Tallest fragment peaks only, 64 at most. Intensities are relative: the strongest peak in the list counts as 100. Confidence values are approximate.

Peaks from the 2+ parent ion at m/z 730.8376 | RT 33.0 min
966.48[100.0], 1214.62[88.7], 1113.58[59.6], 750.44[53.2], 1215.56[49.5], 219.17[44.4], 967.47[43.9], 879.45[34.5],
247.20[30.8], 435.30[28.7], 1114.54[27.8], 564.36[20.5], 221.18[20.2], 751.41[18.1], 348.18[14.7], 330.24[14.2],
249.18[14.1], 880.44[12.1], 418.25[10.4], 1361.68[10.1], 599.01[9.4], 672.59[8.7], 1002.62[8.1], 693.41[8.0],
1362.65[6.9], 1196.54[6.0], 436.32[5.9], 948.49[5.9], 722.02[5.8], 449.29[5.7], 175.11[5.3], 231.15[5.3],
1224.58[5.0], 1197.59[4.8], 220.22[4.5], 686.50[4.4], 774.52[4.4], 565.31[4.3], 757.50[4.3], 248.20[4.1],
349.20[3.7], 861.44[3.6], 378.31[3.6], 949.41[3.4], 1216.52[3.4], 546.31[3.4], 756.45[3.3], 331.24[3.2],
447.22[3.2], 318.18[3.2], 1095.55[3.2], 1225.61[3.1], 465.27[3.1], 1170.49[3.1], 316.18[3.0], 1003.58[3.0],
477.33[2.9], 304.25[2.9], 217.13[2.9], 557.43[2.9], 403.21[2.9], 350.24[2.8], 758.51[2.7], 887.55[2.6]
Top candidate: VFTFSEGEEPYR, probability 0.99
Molecular formula: C67H93N15O22; Mass error: -0.9 ppm; Matched intensity: 83%; Cleavages seen: 9 of 11; Observed mass: 1459.661 Da; Order taken from the database: P10-Y11
Assignments: 175.11 y1 | 435.30 y3 | 693.41 y5 | 750.44 y6 | 879.45 y7 | 966.48 y8 | 1113.58 y9 | 557.43 y9++ | 1214.62 y10 | 1361.68 y11 | 247.20 b2 | 348.18 b3 | 418.25 y3-NH3 | 546.31 y4-H2O | 861.44 y7-H2O | 948.49 y8-H2O | 1196.54 y10-H2O | 599.01 y10-H2O++ | 672.59 y11-H2O++ | 330.24 b3-H2O | 477.33 b4-H2O | 219.17 a2 | 564.36 y4 or b5-H2O | 722.02 prec-H2O++ | 436.32 y3 13C | 751.41 y6 13C | 880.44 y7 13C | 967.47 y8 13C | 1114.54 y9 13C | 1215.56 y10 13C | 1362.65 y11 13C

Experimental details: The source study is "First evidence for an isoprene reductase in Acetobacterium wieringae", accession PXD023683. Recorded for this sample: organism: enrichment culture (Acetobacterium wieringae and Comamonas sp.); material: cells; medium: H2/bicarbonate minimal medium; treatment: no isoprene; time: 10 days. Protease used: trypsin. Which instrument and fragmentation? Orbitrap Fusion Lumos and HCD. Expect fragment mass errors of up to 0.5 m/z.